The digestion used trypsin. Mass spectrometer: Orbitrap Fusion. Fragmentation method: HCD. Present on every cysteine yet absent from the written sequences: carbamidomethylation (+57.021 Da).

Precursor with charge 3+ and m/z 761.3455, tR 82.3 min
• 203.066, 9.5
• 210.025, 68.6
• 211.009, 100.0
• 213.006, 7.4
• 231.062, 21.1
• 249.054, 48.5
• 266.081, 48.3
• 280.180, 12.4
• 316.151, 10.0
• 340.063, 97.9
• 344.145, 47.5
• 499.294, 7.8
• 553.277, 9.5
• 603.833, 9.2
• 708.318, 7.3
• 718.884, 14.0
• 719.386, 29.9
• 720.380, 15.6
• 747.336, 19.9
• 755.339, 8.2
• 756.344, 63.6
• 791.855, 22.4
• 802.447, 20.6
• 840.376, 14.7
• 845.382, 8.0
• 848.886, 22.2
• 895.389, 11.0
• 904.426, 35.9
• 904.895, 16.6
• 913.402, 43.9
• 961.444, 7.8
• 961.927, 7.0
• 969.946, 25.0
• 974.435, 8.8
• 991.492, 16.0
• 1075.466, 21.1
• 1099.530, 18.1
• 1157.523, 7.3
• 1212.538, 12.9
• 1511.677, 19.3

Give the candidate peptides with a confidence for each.
  DDIIENAPTTHTEEYSGEEK(+4.03) | 99%

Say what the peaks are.
  280.180 y2
  553.277 y5
  845.382 y7
  974.435 y8
  1075.466 y9
  1212.538 y10
  1511.677 y13
  756.344 y13^2
  791.855 y14^2
  848.886 y15^2
  913.402 y16^2
  969.946 y17^2
  231.062 b2
  344.145 b3
  747.336 y13-18^2
  840.376 y15-17^2
  904.895 y16-17^2
  961.444 y17-17^2
  203.066 a2
  316.151 a3
  755.339 p-18^3

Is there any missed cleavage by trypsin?
The peptide contains none.

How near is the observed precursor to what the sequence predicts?
The theoretical m/z is 761.3463, which gives an error of -1.1 ppm.

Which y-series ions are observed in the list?
y2, y5, y7, y8, y9, y10, y13, y14, y15, y16 and y17.

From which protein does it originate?
Protein arginine N-methyltransferase 5 (PRMT5, O14744), residues 165 to 184.